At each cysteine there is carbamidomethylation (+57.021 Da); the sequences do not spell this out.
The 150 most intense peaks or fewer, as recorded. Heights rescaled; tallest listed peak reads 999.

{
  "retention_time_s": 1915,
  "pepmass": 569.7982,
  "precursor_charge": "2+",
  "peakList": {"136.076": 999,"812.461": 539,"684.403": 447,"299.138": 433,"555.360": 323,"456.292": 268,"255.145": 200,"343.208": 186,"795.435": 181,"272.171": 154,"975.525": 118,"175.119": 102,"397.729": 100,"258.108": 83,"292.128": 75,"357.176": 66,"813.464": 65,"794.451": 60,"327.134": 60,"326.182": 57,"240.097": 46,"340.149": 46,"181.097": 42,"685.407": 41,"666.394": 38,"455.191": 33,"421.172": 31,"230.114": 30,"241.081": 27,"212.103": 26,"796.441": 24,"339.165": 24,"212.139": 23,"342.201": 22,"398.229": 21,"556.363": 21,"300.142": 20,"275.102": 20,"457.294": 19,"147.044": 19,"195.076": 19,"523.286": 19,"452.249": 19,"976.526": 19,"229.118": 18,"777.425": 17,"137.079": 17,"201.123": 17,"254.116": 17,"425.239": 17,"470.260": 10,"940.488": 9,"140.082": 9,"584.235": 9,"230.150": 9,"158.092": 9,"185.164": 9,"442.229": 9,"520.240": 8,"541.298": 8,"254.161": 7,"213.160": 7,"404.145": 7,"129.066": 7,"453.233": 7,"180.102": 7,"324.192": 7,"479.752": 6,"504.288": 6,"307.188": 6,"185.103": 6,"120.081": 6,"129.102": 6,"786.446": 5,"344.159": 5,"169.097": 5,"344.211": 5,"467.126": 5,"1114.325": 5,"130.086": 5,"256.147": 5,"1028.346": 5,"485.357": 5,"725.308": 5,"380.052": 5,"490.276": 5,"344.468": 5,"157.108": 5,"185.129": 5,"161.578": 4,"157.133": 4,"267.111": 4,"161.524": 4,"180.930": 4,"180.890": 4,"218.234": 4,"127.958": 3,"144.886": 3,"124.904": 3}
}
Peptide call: YYQEVLAPR
Match confidence: 0.99
Calculated monoisotopic mass: 1137.5819 Da
Mass error: -0.0 ppm
Share of listed intensity explained: 91%
Backbone bonds with an ion: 8 of 8
Neutral mass: 1137.582 Da
Residues the ladder does not order: none
Marked peaks:
ion	m/z
imm Y	136.076
imm Y isotope	137.079
y1-H2O	157.108
int. LA-CO	157.133
y1-NH3	158.092
int. AP	169.097
y1	175.119
int. LA	185.129
int. VL-CO	185.164
int. EV-CO	201.123
int. VL	213.160
int. EV	229.118
int. QE-CO	230.114
int. QE-H2O	240.097
y2-H2O	254.161
y2-NH3	255.145
y2-NH3 isotope	256.147
int. QE	258.108
y2	272.171
int. YQ	292.128
a2	299.138
a2 isotope	300.142
int. EVL-H2O	324.192
y3-NH3	326.182
b2	327.134
int. QEV-H2O	339.165
int. EVL	342.201
y3	343.208
y3 isotope	344.211
int. QEV	357.176
y7-H2O++	397.729
y7-H2O++ isotope	398.229
int. YQE	421.172
b3	455.191
y4	456.292
y4 isotope	457.294
int. QEVL	470.260
y8-NH3++	479.752
int. YQEV	520.240
y5	555.360
y5 isotope	556.363
b4	584.235
y6-H2O	666.394
y6	684.403
y6 isotope	685.407
y7-H2O	794.451
y7-NH3	795.435
y7-NH3 isotope	796.441
y7	812.461
y7 isotope	813.464
y8	975.525
y8 isotope	976.526

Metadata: Digestion of the proteins employed trypsin. Source instrument: Orbitrap Fusion.